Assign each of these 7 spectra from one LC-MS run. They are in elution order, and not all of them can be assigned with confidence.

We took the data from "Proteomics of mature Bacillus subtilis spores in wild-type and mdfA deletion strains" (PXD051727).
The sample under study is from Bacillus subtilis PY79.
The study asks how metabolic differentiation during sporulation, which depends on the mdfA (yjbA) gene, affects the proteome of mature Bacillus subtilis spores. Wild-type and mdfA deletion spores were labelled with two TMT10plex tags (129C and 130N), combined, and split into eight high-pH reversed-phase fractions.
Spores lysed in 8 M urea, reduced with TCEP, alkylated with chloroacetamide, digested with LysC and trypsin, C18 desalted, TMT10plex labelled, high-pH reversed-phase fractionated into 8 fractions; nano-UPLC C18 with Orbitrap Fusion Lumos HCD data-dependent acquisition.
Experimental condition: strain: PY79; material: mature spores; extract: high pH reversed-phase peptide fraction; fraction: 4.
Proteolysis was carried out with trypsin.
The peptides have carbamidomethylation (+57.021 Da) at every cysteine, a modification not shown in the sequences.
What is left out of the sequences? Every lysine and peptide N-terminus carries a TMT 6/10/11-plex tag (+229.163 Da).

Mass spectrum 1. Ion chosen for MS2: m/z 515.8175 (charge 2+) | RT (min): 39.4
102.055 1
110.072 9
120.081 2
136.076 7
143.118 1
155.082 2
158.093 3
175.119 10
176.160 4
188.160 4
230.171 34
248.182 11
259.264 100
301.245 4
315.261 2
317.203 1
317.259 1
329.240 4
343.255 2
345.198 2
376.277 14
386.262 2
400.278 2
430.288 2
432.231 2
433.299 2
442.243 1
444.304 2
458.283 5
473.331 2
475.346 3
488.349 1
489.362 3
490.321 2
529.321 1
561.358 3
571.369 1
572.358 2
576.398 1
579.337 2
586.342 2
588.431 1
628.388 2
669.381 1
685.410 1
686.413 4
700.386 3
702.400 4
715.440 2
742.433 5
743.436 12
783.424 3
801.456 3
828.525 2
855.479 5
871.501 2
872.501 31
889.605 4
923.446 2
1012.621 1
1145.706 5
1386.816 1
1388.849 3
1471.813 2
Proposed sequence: VEIGGGIR via the M+1 peak
Estimated probability: 90%
Modifications: only the fixed ones
Source protein: 1-(5-phosphoribosyl)-5-[(5-phosphoribosylamino)methylideneamino] imidazole-4-carboxamide isomerase (hisA, O35006)
Organism: Bacillus subtilis
Order taken from the database: none
Matched peaks:
E immonium	102.055
y(1)-NH3	158.093
y(1)	175.119
cleaved tag	230.171
a(1)	301.245
b(1)	329.240
a(2)	430.288
y(5)-NH3	442.243
b(2)	458.283
b(3)	571.369
y(6)	572.358
b(4)	628.388
b(5)	685.410
b(5) isotope	686.413
b(6)	742.433
b(6) isotope	743.436

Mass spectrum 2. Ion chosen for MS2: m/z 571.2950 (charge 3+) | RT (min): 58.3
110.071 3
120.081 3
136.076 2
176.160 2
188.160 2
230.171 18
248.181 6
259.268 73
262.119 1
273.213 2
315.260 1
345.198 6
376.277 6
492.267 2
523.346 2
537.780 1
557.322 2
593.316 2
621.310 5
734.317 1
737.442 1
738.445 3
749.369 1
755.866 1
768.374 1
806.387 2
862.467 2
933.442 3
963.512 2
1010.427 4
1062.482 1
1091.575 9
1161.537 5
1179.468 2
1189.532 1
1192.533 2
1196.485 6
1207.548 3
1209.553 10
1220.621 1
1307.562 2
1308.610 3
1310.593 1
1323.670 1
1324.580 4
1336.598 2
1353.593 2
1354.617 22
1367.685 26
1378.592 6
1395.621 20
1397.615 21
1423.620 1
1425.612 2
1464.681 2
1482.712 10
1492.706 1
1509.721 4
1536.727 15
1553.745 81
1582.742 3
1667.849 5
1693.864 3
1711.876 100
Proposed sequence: unknown

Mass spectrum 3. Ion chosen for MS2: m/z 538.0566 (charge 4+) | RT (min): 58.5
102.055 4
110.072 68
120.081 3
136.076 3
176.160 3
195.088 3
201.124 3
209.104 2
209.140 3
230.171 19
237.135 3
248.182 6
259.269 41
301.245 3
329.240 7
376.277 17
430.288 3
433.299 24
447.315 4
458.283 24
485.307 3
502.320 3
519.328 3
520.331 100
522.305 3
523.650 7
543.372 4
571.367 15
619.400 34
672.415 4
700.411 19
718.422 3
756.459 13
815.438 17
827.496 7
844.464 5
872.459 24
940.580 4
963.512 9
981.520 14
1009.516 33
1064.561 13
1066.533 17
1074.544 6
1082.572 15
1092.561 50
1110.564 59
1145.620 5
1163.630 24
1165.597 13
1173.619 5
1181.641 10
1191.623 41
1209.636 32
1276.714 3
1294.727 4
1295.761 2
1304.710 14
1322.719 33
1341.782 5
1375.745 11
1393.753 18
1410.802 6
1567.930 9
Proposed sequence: VELEN[+0.9840]GHTVLAHVSGK
Estimated probability: 99%
Modifications: deamidation on N5
Source protein: Translation initiation factor IF-1 (infA, P20458)
Organism: Bacillus subtilis
Order taken from the database: none
Matched peaks:
E immonium	102.055
H immonium	110.072
int. GH	195.088
int. TV	201.124
int. AH	209.104
int. HV-CO	209.140
cleaved tag	230.171
int. HV	237.135
a(1)	301.245
b(1)	329.240
y(1)	376.277
a(2)	430.288
y(2)	433.299
b(2)	458.283
y(3)-H2O	502.320
y(3)	520.331
a(3)	543.372
b(3)	571.367
y(4)	619.400
a(4)	672.415
b(4)	700.411
y(5)	756.459
b(5)	815.438
y(6)	827.496
a(6)	844.464
b(6)	872.459
y(7)	940.580
a(7)	981.520
b(7)	1009.516
a(8)	1082.572
b(8)-H2O	1092.561
b(8)	1110.564
a(9)	1181.641
b(9)-H2O	1191.623
b(9)	1209.636
a(10)	1294.727
b(10)-H2O	1304.710
b(10)	1322.719
b(11)-H2O	1375.745
b(11)	1393.753

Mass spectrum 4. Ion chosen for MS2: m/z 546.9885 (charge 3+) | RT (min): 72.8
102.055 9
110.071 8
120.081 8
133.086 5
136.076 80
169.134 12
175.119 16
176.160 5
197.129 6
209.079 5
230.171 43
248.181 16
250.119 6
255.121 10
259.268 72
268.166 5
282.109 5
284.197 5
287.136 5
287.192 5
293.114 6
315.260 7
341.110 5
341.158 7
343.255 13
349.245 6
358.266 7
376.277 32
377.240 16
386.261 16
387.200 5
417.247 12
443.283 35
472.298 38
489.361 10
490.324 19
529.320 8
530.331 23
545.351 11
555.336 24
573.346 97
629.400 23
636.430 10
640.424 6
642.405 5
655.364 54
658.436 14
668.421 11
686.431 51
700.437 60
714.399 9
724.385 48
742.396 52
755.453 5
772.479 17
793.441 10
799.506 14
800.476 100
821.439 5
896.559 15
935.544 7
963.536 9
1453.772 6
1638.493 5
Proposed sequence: GVGPDSPVAVLIER via the M+1 peak
Estimated probability: 99%
Modifications: only the fixed ones
Source protein: Surfactin synthase subunit 1 (srfAA, P27206)
Organism: Bacillus subtilis
Order taken from the database: P4-D5, I12-E13
Matched peaks:
E immonium	102.055
y(1)	175.119
cleaved tag	230.171
int. PVA	268.166
int. AVL	284.197
y(2)-NH3	287.136
b(1)	287.192
a(2)	358.266
b(2)	386.261
y(3)	417.247
b(3)	443.283
y(4)	530.331
y(5)	629.400
b(5)	655.364
y(6)	700.437
a(6)	714.399
b(6)-H2O	724.385
b(6)	742.396
y(7)	799.506
b(7)-H2O	821.439
y(8)	896.559

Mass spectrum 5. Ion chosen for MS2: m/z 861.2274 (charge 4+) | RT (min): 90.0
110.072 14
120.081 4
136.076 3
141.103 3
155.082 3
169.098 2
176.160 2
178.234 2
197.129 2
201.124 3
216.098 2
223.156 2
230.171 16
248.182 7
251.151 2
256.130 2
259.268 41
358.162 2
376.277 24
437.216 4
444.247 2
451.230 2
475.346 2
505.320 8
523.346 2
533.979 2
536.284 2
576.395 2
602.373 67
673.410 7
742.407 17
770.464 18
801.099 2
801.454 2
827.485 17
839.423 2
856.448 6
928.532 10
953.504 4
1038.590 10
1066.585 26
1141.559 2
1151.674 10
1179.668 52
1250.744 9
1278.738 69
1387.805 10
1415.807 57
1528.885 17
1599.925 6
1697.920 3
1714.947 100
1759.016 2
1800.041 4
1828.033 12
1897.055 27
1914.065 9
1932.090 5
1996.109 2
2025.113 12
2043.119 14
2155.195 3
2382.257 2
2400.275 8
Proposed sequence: GRPSDNPLIVHIADISQLEDLTGPAPEK via the M+1 peak
Estimated probability: 99%
Modifications: only the fixed ones
Source protein: Threonylcarbamoyl-AMP synthase (ywlC, P39153)
Organism: Bacillus subtilis
Order taken from the database: G1-D5, S16-Q17, L18-D20
Matched peaks:
H immonium	110.072
int. PA-CO	141.103
int. GP	155.082
int. PA	169.098
int. IS	201.124
int. SQ	216.098
int. HI-CO	223.156
cleaved tag	230.171
int. HI	251.151
int. TGP	256.130
int. LED	358.162
y(1)	376.277
int. HIAD	437.216
y(2)	505.320
b(13)+++	533.979
y(3)	602.373
y(4)	673.410
b(5)	742.407
y(5)	770.464
y(6)	827.485
b(6)-NH3	839.423
b(6)	856.448
y(7)	928.532
b(7)	953.504
a(8)	1038.590
b(8)	1066.585
a(9)	1151.674
b(9)	1179.668
a(10)	1250.744
b(10)	1278.738
a(11)	1387.805
b(11)	1415.807
b(12)	1528.885
b(13)	1599.925
b(14)-NH3	1697.920
b(14)	1714.947
a(15)	1800.041
b(15)	1828.033
b(16)-H2O	1897.055
b(17)-H2O	2025.113
b(17)	2043.119
b(20)-H2O	2382.257
b(20)	2400.275

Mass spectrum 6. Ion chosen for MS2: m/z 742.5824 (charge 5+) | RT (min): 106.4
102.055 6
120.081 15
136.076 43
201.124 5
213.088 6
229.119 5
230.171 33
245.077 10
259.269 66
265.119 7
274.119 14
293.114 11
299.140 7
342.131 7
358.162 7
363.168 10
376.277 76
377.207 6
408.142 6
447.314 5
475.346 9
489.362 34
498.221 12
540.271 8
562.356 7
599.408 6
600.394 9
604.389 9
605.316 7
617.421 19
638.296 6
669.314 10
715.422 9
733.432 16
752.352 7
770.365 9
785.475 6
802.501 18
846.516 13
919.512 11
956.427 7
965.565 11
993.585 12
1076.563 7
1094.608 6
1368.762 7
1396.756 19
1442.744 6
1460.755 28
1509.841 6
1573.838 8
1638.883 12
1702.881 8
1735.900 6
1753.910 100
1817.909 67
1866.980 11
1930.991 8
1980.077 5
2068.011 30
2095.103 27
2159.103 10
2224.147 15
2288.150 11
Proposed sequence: M[+15.9949]YETEGFKLEDILDEYYEYGQQIK via the M+1 peak
Estimated probability: 99%
Modifications: oxidation on M1
Source protein: Adenylosuccinate synthetase (purA, P29726)
Organism: Bacillus subtilis
Order taken from the database: E5-G6, F7-K8, L13-D14, G20-Q21
Matched peaks:
E immonium	102.055
F immonium	120.081
Y immonium	136.076
int. DI-CO	201.124
int. DI	229.119
cleaved tag	230.171
int. ED	245.077
int. YE-CO	265.119
int. YE	293.114
int. LED	358.162
y(1)	376.277
b(1)	377.207
int. DEY	408.142
y(2)	489.362
b(2)	540.271
int. GFK	562.356
y(3)-H2O	599.408
y(3)-NH3	600.394
b(3)-CH4SO	605.316
y(3)	617.421
b(3)	669.314
int. KLED	715.422
b(4)-H2O	752.352
b(4)	770.365
y(5)-NH3	785.475
y(5)	802.501
b(6)	956.427
y(6)	965.565
y(7)	1094.608
b(8)-CH4SO	1396.756
b(8)-H2O	1442.744
b(8)	1460.755
b(9)-CH4SO	1509.841
b(9)	1573.838
b(10)-CH4SO	1638.883
b(10)	1702.881
b(11)-CH4SO	1753.910
b(11)	1817.909
b(12)	1930.991
b(13)-CH4SO	1980.077
b(14)-CH4SO	2095.103
b(14)	2159.103
b(15)-CH4SO	2224.147
b(15)	2288.150

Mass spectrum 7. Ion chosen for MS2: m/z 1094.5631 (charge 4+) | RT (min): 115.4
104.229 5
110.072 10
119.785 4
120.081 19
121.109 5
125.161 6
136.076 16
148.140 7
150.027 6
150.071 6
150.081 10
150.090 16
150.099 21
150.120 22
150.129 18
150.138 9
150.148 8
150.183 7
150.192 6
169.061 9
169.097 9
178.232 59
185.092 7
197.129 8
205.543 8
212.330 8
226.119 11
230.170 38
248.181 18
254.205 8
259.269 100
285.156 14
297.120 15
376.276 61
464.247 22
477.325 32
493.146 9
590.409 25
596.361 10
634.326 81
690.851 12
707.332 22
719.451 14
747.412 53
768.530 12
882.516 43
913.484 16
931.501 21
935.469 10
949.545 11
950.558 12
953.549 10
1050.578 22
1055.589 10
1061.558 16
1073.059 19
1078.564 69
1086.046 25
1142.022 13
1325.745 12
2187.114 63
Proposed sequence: TSTDLPSFPALQEDTECDVTIIGGGITGITTAYELTK via the M+2 peak
Estimated probability: 75%
Competing matches: TSTDLPSFPALQ[+0.9840]EDTECDVTIIGGGITGITTAYELTK via the M+1 peak, probability 10%
The 1 Da shift has two readings: isotope or deamidation.
Source protein: Putative Rieske 2Fe-2S iron-sulfur protein YhfW (yhfW, O07622)
Organism: Bacillus subtilis
Matched peaks under the best match:
F immonium	120.081
Y immonium	136.076
cleaved tag	230.170
int. IGGG	285.156
y(1)	376.276
y(2)	477.325
y(3)	590.409
b(4)	634.326
y(4)	719.451
b(5)	747.412
y(5)	882.516
b(7)-H2O	913.484
b(7)	931.501
y(6)	953.549
b(8)	1078.564
y(10)	1325.745
precursor++	2187.114